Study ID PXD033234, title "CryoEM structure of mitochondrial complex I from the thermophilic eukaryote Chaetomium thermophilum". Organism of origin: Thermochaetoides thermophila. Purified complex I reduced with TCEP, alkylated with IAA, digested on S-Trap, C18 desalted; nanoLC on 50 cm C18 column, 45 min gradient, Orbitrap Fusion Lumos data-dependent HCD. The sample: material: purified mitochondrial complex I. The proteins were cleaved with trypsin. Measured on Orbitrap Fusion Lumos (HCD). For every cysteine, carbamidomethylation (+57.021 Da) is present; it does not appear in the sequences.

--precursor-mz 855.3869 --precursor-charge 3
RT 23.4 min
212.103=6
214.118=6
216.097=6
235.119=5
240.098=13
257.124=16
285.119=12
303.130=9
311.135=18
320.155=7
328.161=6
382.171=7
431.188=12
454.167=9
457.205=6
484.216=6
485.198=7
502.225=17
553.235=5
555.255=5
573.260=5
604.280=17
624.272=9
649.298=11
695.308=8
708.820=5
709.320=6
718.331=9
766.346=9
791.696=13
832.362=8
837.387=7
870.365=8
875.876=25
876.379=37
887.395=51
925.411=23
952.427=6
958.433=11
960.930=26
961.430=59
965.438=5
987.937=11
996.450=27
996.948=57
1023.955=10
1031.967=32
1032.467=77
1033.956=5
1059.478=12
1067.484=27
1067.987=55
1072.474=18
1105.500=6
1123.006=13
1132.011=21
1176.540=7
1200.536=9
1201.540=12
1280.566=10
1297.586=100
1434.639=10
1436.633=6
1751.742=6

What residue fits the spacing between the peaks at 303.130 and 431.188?
Observed 128.058, residue mass 128.059, matched to glutamine (Q).

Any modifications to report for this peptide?
None to report.

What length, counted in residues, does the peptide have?
Its length is 26 residues.

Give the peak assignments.
mz,ion
604.280,y5
887.395,y8
958.433,y9
1072.474,y10
1200.536,y12
1297.586,y13
649.298,y13^2
1434.639,y14
832.362,y16^2
875.876,y17^2
925.411,y18^2
960.930,y19^2
996.450,y20^2
1031.967,y21^2
1067.484,y22^2
303.130,b3
431.188,b4
502.225,b5
573.260,b6
870.365,y8-17
1280.566,y13-17
708.820,y14-18^2
987.937,y20-17^2
1123.006,y23-17^2
285.119,b3-18
484.216,b5-18
485.198,b5-17
555.255,b6-18
214.118,int(AAA)
216.097,int(SQ)
235.119,int(HP)
257.124,int(QQ)
328.161,int(QQA)
454.167,int(SNDH)
709.320,y14-18^2 iso1
876.379,y17^2 iso1
961.430,y19^2 iso1
996.948,y20^2 iso1
1032.467,y21^2 iso1
1067.987,y22^2 iso1
1201.540,y12 iso1

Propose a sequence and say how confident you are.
{"SSQQAAAAVSNDHPGANAPGESNNNR": "very high, 99%"}

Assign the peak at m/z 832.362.
That peak, m/z 832.362, is y16^2: the last 16 residues (NDHPGANAPGESNNNR), charge 2+.